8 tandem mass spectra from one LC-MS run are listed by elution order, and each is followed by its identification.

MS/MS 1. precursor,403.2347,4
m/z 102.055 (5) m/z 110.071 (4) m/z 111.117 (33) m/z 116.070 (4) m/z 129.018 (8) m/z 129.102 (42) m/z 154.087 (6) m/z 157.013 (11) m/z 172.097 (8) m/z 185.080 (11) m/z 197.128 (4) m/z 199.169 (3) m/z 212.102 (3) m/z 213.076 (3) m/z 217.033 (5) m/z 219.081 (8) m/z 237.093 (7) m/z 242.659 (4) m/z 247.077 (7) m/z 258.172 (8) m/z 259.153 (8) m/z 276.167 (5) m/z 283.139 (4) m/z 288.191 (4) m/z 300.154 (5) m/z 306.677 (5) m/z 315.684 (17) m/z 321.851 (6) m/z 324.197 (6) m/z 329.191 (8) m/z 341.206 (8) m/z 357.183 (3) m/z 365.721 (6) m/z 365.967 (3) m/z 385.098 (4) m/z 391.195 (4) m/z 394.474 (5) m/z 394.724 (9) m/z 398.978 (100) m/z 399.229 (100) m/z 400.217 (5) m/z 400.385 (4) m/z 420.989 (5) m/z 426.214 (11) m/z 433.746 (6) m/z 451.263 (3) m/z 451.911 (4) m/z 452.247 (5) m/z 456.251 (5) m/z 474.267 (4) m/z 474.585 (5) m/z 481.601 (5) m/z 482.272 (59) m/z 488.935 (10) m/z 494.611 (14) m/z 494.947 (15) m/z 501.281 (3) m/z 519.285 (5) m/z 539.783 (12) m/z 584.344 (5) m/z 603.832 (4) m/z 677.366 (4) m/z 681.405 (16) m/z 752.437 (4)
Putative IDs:
* KKFKDPNAPKRPPS 0.99
Modifications: none
Calculated mass: 1608.9100 Da
Observed mass: 1608.910 Da
Annotated peaks: 399.229 (parent-NH3⁴⁺ M+1), 398.978 (parent-NH3⁴⁺), 482.272 (y9²⁺), 129.102 (b2²⁺), 315.684 (b5-NH3²⁺), 681.405 (y6), 494.947 (y13³⁺ M+1), 494.611 (y13³⁺), 539.783 (y10²⁺), 341.206 (y6²⁺), 258.172 (b4-NH3²⁺), 321.851 (y9³⁺), 433.746 (y8²⁺), 324.197 (b5²⁺), 584.344 (y5), 452.247 (y12³⁺ M+1), 456.251 (y4), 300.154 (y3), 752.437 (y7), 451.911 (y12³⁺), 603.832 (y11²⁺), 391.195 (int. FKD), 677.366 (y12²⁺), 283.139 (int. PNA), 212.102 (int. PN)

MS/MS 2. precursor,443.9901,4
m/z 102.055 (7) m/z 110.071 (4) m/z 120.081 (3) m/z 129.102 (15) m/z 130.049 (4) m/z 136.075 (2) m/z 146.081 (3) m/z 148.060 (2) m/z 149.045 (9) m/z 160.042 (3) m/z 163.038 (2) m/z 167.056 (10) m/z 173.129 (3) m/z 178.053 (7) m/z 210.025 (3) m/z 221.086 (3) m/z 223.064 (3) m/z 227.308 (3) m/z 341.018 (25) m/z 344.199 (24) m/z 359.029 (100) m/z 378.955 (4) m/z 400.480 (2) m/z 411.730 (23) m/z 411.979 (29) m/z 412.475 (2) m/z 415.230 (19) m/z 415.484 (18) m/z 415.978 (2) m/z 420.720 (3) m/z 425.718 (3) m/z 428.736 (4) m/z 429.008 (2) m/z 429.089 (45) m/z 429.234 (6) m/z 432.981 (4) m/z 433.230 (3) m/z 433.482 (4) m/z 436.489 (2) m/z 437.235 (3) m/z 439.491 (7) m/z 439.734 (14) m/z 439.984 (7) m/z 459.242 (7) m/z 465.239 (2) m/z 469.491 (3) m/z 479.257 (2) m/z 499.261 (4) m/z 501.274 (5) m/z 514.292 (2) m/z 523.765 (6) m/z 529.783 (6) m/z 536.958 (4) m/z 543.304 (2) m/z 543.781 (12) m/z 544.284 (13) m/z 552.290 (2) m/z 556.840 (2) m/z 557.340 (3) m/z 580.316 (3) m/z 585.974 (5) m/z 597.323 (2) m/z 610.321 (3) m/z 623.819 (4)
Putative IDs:
* DRVRSLETENRRLE 0.99
Modifications: none
Calculated mass: 1771.9289 Da
From protein: Keratin, type I cytoskeletal 18 (KRT18, P05783)
Observed mass: 1771.931 Da
Annotated peaks: 344.199 (y5²⁺), 415.230 (y13⁴⁺), 415.484 (y13⁴⁺ M+1), 439.734 (parent-NH3⁴⁺), 544.284 (b9²⁺ M+1), 543.781 (b9²⁺), 459.242 (y7²⁺), 439.491 (parent-H2O⁴⁺), 102.055 (immonium E), 439.984 (parent-NH3⁴⁺ M+1), 523.765 (y8²⁺), 501.274 (y12³⁺), 623.819 (y10²⁺), 428.736 (b7²⁺), 130.049 (y1-H2O), 148.060 (y1), 479.257 (b8²⁺)

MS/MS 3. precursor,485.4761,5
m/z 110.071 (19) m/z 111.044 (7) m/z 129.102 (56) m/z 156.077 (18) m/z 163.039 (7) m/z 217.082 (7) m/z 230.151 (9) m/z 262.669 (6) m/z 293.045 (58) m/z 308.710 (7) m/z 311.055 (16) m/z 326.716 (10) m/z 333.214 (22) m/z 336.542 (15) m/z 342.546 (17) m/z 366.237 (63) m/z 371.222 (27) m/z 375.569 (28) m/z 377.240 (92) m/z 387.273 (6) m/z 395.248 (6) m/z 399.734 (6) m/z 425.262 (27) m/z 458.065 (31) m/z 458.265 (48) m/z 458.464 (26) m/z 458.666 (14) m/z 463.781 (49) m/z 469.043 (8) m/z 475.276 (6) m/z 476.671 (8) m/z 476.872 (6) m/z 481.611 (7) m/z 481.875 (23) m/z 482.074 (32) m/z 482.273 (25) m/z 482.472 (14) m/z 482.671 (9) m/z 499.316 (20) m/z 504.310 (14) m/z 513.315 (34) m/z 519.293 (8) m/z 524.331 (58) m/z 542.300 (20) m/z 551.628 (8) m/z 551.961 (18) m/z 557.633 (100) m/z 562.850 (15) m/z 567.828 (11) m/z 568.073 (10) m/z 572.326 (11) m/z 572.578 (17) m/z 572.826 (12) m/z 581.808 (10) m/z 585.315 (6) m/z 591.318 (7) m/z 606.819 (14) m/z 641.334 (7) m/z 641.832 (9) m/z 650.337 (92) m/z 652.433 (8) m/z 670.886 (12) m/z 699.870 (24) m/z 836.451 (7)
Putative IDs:
* TRRIVDGKVVSETNDTKVLRH 0.99
Modifications: none
Calculated mass: 2422.3405 Da
From protein: Keratin, type I cytoskeletal 18 (KRT18, P05783)
Observed mass: 2422.344 Da
Annotated peaks: 557.633 (b15³⁺), 377.240 (y6²⁺), 650.337 (y11²⁺), 524.331 (y4), 463.781 (b8²⁺), 513.315 (b9²⁺), 482.074 (parent-NH3⁵⁺), 375.569 (b10³⁺), 425.262 (y3), 371.222 (b6²⁺), 482.273 (parent-NH3⁵⁺ M+1), 699.870 (y12²⁺), 481.875 (parent-H2O⁵⁺), 542.300 (y9²⁺), 110.071 (immonium H), 156.077 (y1), 342.546 (b9³⁺), 562.850 (b10²⁺), 504.310 (b9-H2O²⁺), 606.819 (y10²⁺), 482.472 (parent-NH3⁵⁺ M+2), 670.886 (b12²⁺), 326.716 (y5²⁺), 482.671 (parent-NH3⁵⁺ M+3), 230.151 (int. TK), 641.832 (y11-H2O²⁺ M+1), 652.433 (y5), 519.293 (b14³⁺), 591.318 (b16³⁺), 217.082 (int. SE), 641.334 (y11-H2O²⁺), 262.669 (y4²⁺), 399.734 (b7²⁺)

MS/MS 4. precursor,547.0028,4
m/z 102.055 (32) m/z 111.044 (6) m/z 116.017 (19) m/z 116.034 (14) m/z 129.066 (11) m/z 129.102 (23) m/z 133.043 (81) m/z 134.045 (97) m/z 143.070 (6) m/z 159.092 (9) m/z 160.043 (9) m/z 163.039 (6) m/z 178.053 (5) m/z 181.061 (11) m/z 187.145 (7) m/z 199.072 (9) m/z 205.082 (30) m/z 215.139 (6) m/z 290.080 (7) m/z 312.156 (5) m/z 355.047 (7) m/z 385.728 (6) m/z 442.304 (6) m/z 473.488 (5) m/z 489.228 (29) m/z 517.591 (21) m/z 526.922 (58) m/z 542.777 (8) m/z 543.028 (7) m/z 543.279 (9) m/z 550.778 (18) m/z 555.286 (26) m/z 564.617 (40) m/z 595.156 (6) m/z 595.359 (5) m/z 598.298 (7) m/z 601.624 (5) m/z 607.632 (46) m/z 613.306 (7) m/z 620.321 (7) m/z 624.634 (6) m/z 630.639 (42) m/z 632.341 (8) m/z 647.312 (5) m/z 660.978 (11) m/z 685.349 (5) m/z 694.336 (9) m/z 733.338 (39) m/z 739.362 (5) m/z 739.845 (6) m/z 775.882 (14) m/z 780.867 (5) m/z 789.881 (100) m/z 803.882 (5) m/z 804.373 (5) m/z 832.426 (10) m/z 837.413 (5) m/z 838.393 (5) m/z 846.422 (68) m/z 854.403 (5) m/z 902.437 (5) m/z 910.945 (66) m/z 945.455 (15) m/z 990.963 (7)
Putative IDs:
* LTKVHKEC[+57.0215]C[+57.0215]HGDLLEC[+57.0215]AD 0.99
Modifications: carbamidomethylation on C8, carbamidomethylation on C9 and carbamidomethylation on C16
Calculated mass: 2183.9762 Da
From protein: Albumin (ALB, P02769)
Observed mass: 2183.982 Da
Annotated peaks: 789.881 (b13²⁺), 134.045 (y1), 133.043 (immonium C(cam)), 846.422 (b14²⁺), 910.945 (b15²⁺), 526.922 (b13³⁺), 607.632 (b15³⁺), 564.617 (b14³⁺), 733.338 (b12²⁺), 102.055 (immonium E), 205.082 (y2), 489.228 (b12³⁺), 116.034 (y1-H2O), 660.978 (b16³⁺), 290.080 (int. EC[+57.0215]), 990.963 (b16²⁺), 187.145 (a2), 442.304 (b4), 215.139 (b2), 780.867 (b13-H2O²⁺), 902.437 (b15-NH3²⁺), 647.312 (b10²⁺), 837.413 (b14-H2O²⁺)

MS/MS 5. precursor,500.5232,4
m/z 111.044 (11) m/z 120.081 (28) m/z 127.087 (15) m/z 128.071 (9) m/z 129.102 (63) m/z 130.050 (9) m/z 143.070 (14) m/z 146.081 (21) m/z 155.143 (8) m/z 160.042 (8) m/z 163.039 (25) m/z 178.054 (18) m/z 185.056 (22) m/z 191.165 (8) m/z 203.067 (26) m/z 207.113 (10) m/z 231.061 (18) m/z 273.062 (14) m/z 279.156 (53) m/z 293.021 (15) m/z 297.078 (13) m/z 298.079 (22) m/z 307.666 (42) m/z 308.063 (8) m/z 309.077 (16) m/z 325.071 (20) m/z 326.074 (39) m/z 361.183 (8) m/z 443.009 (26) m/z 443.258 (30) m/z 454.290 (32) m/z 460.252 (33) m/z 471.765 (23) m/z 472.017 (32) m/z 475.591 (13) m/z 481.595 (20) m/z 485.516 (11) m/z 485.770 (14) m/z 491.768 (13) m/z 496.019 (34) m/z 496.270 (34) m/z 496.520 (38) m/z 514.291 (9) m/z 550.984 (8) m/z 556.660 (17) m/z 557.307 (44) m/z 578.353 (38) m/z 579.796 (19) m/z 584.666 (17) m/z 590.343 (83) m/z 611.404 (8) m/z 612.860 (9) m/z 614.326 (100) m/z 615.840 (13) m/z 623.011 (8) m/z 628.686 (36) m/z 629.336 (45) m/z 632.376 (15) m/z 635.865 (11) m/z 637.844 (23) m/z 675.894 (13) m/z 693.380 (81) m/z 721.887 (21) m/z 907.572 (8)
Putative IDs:
* DDTSRSIIRNVKGPVREG 0.99
Modifications: none
Calculated mass: 1998.0606 Da
From protein: Small ribosomal subunit protein eS28 (RPS28, P62857)
Observed mass: 1998.064 Da
Annotated peaks: 614.326 (y6), 590.343 (y16³⁺), 693.380 (b12²⁺), 279.156 (y5²⁺), 629.336 (b11²⁺), 557.307 (y5), 307.666 (y6²⁺), 496.520 (parent-NH3⁴⁺ M+1), 628.686 (y17³⁺), 496.270 (parent-NH3⁴⁺), 496.019 (parent-H2O⁴⁺), 460.252 (y4), 472.017 (y17⁴⁺ M+1), 443.258 (y16⁴⁺ M+1), 443.009 (y16⁴⁺), 203.067 (a2), 471.765 (y17⁴⁺), 721.887 (b13²⁺), 481.595 (b13³⁺), 579.796 (b10²⁺), 231.061 (b2), 556.660 (y15³⁺), 612.860 (y11²⁺), 361.183 (y3)

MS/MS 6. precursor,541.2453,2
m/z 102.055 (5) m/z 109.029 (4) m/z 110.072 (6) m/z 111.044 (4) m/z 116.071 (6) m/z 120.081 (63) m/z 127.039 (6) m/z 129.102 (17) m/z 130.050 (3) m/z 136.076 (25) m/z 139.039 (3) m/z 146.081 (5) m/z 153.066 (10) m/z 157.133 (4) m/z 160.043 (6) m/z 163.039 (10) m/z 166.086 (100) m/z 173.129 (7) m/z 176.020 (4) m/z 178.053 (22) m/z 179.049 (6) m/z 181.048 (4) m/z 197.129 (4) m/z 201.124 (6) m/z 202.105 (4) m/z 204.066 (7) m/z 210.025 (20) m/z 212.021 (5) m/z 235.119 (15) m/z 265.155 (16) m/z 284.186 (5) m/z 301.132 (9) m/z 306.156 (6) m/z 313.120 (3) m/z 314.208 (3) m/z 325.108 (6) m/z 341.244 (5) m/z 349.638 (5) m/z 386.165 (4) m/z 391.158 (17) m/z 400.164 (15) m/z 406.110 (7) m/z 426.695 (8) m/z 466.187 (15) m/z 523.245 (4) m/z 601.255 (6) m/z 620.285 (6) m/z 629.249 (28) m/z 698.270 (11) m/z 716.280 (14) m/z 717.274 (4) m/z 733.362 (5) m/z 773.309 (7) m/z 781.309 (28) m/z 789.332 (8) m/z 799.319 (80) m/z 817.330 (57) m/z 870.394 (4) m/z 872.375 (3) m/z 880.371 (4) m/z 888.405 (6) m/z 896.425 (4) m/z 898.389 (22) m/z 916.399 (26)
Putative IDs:
* PHAC[+57.0215]YSTVF 0.99
Modifications: carbamidomethylation on C4
Calculated mass: 1080.4699 Da
From protein: Albumin (ALB, P02769)
Observed mass: 1080.476 Da
Annotated peaks: 166.086 (y1), 799.319 (b7-H2O), 120.081 (immonium F), 817.330 (b7), 629.249 (b5), 916.399 (b8), 136.076 (immonium Y), 898.389 (b8-H2O), 265.155 (y2), 400.164 (b7-H2O²⁺), 235.119 (b2), 466.187 (b4), 716.280 (b6), 698.270 (b6-H2O), 789.332 (a7), 173.129 (int. TV-CO), 888.405 (a8), 601.255 (a5), 201.124 (int. TV), 306.156 (b3), 110.072 (immonium H), 349.638 (b6-H2O²⁺)

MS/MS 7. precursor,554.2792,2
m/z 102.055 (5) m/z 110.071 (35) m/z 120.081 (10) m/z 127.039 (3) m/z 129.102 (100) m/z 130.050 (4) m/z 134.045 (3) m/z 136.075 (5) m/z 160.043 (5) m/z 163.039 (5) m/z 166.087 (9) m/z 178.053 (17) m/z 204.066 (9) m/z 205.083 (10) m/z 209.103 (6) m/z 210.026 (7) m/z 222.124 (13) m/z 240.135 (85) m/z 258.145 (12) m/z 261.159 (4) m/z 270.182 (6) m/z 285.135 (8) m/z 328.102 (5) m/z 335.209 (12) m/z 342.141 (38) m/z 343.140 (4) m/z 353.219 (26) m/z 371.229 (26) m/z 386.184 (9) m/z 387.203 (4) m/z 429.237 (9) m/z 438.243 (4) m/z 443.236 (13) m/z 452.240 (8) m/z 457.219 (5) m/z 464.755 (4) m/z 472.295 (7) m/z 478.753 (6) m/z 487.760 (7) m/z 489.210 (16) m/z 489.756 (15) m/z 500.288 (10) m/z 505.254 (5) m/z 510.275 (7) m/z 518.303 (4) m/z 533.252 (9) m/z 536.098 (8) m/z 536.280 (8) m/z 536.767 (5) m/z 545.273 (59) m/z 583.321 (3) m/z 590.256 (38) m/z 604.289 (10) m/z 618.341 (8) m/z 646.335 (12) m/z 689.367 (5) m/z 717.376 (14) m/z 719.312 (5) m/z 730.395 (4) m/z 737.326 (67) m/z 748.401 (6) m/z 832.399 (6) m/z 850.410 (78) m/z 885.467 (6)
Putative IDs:
* EKLFTFHAD 0.99
Modifications: none
Calculated mass: 1106.5397 Da
From protein: Albumin (ALB, P02769)
Observed mass: 1106.544 Da
Annotated peaks: 240.135 (b2-H2O), 850.410 (y7), 737.326 (y6), 545.273 (parent-H2O²⁺), 590.256 (y5), 342.141 (y3), 110.071 (immonium H), 371.229 (b3), 353.219 (b3-H2O), 489.210 (y4), 489.756 (y8²⁺), 443.236 (b7-H2O²⁺), 258.145 (b2), 500.288 (b4-H2O), 205.083 (y2), 120.081 (immonium F), 386.184 (int. TFH), 533.252 (int. FTFH), 285.135 (int. FH), 452.240 (b7²⁺), 487.760 (b8²⁺), 885.467 (b7-H2O), 209.103 (int. HA), 478.753 (b8-H2O²⁺), 832.399 (y7-H2O), 748.401 (b6-H2O), 102.055 (a1), 457.219 (int. TFHA), 719.312 (y6-H2O), 518.303 (b4), 261.159 (int. LF), 134.045 (y1)

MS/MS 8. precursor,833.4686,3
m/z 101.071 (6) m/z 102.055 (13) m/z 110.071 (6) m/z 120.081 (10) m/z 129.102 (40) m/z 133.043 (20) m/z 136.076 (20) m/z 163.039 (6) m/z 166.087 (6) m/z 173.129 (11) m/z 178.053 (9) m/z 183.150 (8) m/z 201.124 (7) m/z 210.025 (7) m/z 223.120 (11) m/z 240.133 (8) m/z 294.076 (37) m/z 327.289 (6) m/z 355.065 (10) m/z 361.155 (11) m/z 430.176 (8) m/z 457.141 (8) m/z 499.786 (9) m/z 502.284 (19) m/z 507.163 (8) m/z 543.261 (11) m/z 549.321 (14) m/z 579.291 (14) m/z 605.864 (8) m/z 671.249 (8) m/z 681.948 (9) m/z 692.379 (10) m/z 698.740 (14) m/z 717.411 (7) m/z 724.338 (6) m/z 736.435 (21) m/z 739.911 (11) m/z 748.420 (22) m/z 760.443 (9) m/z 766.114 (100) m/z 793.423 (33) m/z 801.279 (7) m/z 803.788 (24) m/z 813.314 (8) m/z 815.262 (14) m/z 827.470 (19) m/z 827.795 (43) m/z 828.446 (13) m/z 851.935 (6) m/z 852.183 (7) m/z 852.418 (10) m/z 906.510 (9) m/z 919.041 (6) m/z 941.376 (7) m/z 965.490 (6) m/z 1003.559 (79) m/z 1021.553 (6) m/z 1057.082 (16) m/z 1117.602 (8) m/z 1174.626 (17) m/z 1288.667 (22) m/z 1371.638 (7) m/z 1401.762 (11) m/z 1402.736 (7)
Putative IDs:
* GTVKAENGKLVINGNPITIFQER 0.99
Modifications: none
Calculated mass: 2497.3653 Da
From protein: Glyceraldehyde-3-phosphate dehydrogenase (GAPDH, P04406)
Observed mass: 2497.384 Da
Annotated peaks: 1003.559 (y8), 827.795 (parent-NH3³⁺), 793.423 (y6), 1288.667 (y11), 748.420 (b15²⁺), 827.470 (parent-H2O³⁺), 502.284 (y8²⁺), 1174.626 (y10), 1057.082 (y19²⁺), 579.291 (y4), 549.321 (b11²⁺), 102.055 (immonium E), 173.129 (int. TV-CO), 1401.762 (y12), 739.911 (b15-NH3²⁺), 692.379 (y5), 120.081 (immonium F), 499.786 (b10²⁺), 906.510 (y7), 605.864 (b12²⁺), 240.133 (b3-H2O), 1117.602 (y9), 201.124 (int. TV), 101.071 (immonium Q), 1021.553 (y18²⁺)

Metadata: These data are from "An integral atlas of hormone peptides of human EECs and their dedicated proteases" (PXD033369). The sample under study is from Homo sapiens. Human ileum-derived organoids with doxycycline-inducible NEUROG3 were differentiated into enteroendocrine cells to study prohormone processing. CRISPR-Cas9 knockouts of hormone-processing proteases (PCSK1, PCSK2, PCSK1/PCSK2, CPE, CPB1 and others) were compared with parental and wild-type sibling clones by peptidomics of intracellular lysates and stimulated secretomes, in technical triplicates. Sample conditions: genotype: CPE knockout. The spectra come from peptides that were not subjected to protease digestion. Spectra were acquired on Orbitrap Exploris 480.